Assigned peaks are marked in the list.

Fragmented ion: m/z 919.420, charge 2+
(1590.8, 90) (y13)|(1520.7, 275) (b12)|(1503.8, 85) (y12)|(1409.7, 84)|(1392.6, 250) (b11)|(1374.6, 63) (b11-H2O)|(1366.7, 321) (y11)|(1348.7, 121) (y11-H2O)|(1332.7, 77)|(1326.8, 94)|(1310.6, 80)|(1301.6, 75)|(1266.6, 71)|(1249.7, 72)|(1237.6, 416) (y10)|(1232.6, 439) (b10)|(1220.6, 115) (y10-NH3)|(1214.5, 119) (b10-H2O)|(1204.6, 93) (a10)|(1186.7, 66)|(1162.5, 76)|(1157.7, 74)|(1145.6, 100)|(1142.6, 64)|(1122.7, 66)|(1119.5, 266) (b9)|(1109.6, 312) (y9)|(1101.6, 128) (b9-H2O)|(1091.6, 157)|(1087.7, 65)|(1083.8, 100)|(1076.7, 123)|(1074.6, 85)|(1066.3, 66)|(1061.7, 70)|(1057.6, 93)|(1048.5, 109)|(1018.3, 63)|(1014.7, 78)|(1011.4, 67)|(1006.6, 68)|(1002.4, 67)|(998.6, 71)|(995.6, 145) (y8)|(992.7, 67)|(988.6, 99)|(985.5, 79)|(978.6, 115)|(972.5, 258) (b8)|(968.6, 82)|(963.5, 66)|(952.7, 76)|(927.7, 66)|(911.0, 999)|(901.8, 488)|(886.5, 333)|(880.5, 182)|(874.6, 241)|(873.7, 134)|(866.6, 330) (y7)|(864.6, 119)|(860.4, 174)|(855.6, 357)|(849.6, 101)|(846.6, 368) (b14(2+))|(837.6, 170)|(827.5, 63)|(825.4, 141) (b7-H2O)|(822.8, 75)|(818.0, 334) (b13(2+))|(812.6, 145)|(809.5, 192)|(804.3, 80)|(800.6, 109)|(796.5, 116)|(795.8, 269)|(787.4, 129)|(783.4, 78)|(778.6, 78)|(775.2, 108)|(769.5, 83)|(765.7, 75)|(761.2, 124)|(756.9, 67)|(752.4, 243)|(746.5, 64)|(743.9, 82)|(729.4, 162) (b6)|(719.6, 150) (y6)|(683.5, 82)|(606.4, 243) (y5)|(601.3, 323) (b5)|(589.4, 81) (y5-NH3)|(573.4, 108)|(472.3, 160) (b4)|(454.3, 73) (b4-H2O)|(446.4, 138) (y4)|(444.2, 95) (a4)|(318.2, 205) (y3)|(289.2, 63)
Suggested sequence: SC(cam)SHEKNEFLC(cam)KNGK
Estimated confidence: near certain
Chemical formula: C75H120N24O26S2 | Monoisotopic mass: 1836.8247 Da | Explained intensity: 42% | Bonds covered: 13 of 14 | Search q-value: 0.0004 | Taxon: Pogona vitticeps | Order not fixed by the main ion series: S1-C2

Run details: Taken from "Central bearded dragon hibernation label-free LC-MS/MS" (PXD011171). The sample was sourced from Pogona vitticeps. Enzymatic digestion was performed using trypsin. MS/MS acquired on Orbitrap Fusion Lumos. MS2 resolution: low (0.5 m/z tolerance).